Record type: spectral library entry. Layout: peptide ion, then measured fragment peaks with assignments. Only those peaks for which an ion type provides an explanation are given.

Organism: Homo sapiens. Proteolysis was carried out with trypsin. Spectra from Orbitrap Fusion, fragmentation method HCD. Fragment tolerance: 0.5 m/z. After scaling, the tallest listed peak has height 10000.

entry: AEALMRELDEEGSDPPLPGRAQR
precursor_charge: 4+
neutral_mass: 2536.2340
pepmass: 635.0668
mass: [173.07, 201.13, 272.13, 448.01, 488.39, 496.48, 626.00, 756.25, 780.16, 801.59, 914.50, 1029.57, 1158.59]
I: [749, 786, 355, 553, 251, 10000, 803, 347, 1351, 321, 144, 217, 151]
annotation: ["a(2)+", "b(2)+", "b(3)+", "y(8)++", "a(5)+", "y(9)++", "y(12)++", "y(20)+++", "y(21)+++", "b(7)+", "b(8)+", "b(9)+", "b(10)+"]
Estimated probability: 99%